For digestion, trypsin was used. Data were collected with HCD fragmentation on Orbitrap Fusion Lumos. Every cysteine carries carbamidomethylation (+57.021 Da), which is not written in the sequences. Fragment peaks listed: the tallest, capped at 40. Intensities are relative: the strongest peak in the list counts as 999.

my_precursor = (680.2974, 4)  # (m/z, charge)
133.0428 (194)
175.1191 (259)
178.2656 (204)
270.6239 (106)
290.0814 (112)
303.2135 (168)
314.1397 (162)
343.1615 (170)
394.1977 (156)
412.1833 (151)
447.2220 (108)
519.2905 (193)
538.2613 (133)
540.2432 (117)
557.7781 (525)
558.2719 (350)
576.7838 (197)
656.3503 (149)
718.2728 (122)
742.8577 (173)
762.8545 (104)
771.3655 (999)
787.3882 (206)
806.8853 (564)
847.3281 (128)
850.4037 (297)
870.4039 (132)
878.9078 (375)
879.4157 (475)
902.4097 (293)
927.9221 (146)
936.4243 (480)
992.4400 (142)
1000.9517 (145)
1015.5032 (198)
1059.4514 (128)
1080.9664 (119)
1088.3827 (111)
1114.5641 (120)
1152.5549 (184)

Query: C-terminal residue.
Arginine (R).

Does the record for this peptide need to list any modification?
No.

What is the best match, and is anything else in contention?
PSGTSQCEDGSAGGFQHLDMHSEKR
Estimated probability: 99%

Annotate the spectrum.
175.1191 → y1+
303.2135 → y2+
519.2905 → y4+
656.3503 → y5+
787.3882 → y6+
394.1977 → y6++
902.4097 → y7+
1015.5032 → y8+
1152.5549 → y9+
576.7838 → y9++
742.8577 → y12++
771.3655 → y13++
806.8853 → y14++
538.2613 → y14+++
850.4037 → y15++
878.9078 → y16++
936.4243 → y17++
1000.9517 → y18++
1080.9664 → y19++
343.1615 → b4+
718.2728 → b7+
847.3281 → b8+
762.8545 → y13-NH3++
870.4039 → y16-NH3++
927.9221 → y17-NH3++
992.4400 → y18-NH3++
412.1833 → b5-H2O+
540.2432 → b6-H2O+
1088.3827 → b11-H2O+
290.0814 → internal CE
133.0428 → imm. C(cam)
879.4157 → y16++ isotope

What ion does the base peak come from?
You are looking at y13++ at m/z 771.3655, which corresponds to the last 13 residues (GGFQHLDMHSEKR), charge 2+.

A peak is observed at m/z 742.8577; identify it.
The ion observed at m/z 742.8577 is y12++. It represents the last 12 residues (GFQHLDMHSEKR), charge 2+.

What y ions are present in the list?
y1, y2, y4, y5, y6, y7, y8, y9, y12, y13, y14, y15, y16, y17, y18 and y19.

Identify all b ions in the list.
b4, b7 and b8.